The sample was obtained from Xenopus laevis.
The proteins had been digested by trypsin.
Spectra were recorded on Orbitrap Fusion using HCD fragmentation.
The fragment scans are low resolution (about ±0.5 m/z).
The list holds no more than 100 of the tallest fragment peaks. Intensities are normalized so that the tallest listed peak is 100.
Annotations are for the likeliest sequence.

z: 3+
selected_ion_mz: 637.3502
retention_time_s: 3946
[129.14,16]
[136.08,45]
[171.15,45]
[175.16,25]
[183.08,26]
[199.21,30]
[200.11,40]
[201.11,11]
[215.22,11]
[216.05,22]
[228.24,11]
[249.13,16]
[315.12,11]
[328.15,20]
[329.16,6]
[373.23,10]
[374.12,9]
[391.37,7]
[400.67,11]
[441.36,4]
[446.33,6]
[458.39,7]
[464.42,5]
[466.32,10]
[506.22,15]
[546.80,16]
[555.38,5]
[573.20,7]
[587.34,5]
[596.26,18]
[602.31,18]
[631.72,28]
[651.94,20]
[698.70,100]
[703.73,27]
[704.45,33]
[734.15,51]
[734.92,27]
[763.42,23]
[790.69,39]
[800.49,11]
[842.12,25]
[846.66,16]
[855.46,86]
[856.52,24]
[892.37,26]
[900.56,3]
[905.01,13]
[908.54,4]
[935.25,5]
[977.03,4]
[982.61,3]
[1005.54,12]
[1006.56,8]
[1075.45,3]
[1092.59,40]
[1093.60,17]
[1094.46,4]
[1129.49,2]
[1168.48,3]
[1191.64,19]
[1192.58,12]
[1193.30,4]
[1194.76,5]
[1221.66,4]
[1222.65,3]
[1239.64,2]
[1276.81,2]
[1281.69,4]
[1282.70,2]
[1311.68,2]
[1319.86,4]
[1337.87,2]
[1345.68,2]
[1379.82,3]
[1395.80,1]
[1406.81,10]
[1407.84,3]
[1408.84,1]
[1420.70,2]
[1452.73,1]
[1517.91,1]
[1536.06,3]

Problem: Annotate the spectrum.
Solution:
m/z 175.16: y1 +R
m/z 506.22: y4 +FLA
m/z 763.42: y6 +KE
m/z 892.37: y7 +E
m/z 1005.54: y8 +I
m/z 1092.59: y9 +S
m/z 546.80: y9^2
m/z 1191.64: y10 +V
m/z 596.26: y10^2
m/z 1319.86: y11 +Q
m/z 1406.81: y12 +S
m/z 703.73: y12^2
m/z 842.12: y14^2 +YI
m/z 391.37: b3 +QVY
m/z 587.34: y10-H2O^2
m/z 573.20: b5-H2O
m/z 800.49: b7-H2O
m/z 1129.49: b10-H2O
m/z 200.11: a2
m/z 228.24: b2 or y2-H2O
m/z 373.23: b3-H2O or y6-H2O^2
m/z 631.72: precursor-H2O^3
m/z 136.08: immonium Y
m/z 1006.56: y8 isotope
m/z 1093.60: y9 isotope
m/z 1192.58: y10 isotope
m/z 1407.84: y12 isotope

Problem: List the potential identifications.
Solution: QVYISQVSIEKEFLAR
Confidence: confident, 99%

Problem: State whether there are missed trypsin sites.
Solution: Total missed: 1 (after K11).

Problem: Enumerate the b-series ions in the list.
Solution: b3.

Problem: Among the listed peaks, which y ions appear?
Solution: y1, y4, y6, y7, y8, y9, y10, y11, y12 and y14.